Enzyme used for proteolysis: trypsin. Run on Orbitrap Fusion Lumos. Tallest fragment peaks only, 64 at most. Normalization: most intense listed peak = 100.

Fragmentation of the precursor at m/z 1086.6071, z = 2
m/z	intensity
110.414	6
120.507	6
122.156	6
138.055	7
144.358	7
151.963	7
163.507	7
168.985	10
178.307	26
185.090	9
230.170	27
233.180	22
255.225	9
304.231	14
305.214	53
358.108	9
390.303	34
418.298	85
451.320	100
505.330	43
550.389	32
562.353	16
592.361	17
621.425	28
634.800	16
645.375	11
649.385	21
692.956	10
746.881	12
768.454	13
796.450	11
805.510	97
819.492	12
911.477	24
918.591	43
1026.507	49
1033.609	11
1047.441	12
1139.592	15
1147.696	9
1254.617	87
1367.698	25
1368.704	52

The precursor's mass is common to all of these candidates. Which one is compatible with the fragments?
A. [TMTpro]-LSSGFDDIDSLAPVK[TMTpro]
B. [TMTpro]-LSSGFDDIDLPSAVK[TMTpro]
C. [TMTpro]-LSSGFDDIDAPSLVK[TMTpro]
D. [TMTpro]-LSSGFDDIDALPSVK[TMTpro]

It's B: [TMTpro]-LSSGFDDIDLPSAVK[TMTpro].

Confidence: 99%
Explained peaks: y1 at 451.320 | y2 at 550.389 | y3 at 621.425 | y5 at 805.510 | y6 at 918.591 | y7 at 1033.609 | b1 at 418.298 | b2 at 505.330 | b3 at 592.361 | b4 at 649.385 | b5 at 796.450 | b6 at 911.477 | b7 at 1026.507 | b8 at 1139.592 | b9 at 1254.617 | b10 at 1367.698 | a1 at 390.303 | a5 at 768.454 | PS internal at 185.090 | tag ion at 305.214